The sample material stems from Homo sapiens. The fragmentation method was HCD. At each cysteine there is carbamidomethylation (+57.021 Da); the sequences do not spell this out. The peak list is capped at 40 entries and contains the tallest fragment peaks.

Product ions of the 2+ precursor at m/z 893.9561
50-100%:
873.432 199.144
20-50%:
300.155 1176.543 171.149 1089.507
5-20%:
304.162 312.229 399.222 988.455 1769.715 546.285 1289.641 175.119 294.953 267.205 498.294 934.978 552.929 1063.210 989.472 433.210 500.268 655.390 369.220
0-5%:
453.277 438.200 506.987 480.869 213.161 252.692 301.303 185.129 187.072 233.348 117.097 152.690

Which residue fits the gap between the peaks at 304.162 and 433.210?
Observed difference: 129.048. Matching residue: glutamate (E). Residue mass: 129.043.

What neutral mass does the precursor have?
1785.898 Da, calculated as (m/z − 1.00728) × 2.

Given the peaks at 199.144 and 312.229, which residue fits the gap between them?
The separation is 113.085, consistent with leucine or isoleucine (L/I) at residue mass 113.084.

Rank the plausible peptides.
VVIADLSTDPTELEER [99%]

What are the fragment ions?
{"175.119": "y1", "304.162": "y2", "433.210": "y3", "546.285": "y4", "873.432": "y7", "988.455": "y8", "1089.507": "y9", "1176.543": "y10", "1289.641": "y11", "199.144": "b2", "312.229": "b3", "498.294": "b5", "171.149": "a2", "185.129": "int. IA", "187.072": "int. AD", "213.161": "int. VI", "300.155": "int. IAD", "399.222": "int. VIAD"}

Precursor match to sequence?
By calculation the m/z is 893.9571, which means an error of -1.1 ppm.

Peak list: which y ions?
y1, y2, y3, y4, y7, y8, y9, y10 and y11.